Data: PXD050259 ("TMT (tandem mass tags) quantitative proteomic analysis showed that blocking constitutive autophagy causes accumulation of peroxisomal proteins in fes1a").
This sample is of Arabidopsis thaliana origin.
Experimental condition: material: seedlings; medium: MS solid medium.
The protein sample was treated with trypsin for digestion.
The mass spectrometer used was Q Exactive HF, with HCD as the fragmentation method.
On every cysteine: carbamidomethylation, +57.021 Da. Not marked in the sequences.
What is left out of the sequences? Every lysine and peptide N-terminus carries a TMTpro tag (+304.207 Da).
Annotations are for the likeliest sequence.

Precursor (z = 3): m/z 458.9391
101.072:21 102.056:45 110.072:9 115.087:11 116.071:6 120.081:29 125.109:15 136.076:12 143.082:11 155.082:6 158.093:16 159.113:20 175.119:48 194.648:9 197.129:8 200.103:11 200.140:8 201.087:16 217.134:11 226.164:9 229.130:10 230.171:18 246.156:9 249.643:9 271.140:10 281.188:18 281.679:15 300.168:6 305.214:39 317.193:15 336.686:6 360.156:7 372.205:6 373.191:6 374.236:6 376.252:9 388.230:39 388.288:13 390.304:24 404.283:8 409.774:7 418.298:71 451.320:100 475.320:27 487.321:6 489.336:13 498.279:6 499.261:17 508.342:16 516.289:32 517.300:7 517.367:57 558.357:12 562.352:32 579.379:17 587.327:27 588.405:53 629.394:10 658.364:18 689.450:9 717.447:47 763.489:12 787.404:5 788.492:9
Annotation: y1+ +R (175.12), y2+ +A (246.16), y3+ +A (317.19), y4+ +A (388.23), y5+ +Q (516.29), y6+ +A (587.33), y7+ +A (658.36), y8+ +E (787.40), b1+ +I (418.30), b2+ +V (517.37), b3+ +A (588.41), b4+ +E (717.45), b5+ +A (788.49), y1-NH3+ (158.09), y2-NH3+ (229.13), y3-NH3+ (300.17), y5-NH3+ (499.26), a1+ (390.30), a4+ (689.45), int. AA-CO (115.09), int. AA (143.08), int. AQ (200.10), int. AE (201.09), int. AAQ (271.14), immonium Q (101.07), immonium E (102.06), tag ion (305.21)
Proposed peptide: IVAEAAQAAAR [high]
Mods: only the fixed ones; Bonds covered: 10 of 10; Neutral mass: 1373.795 Da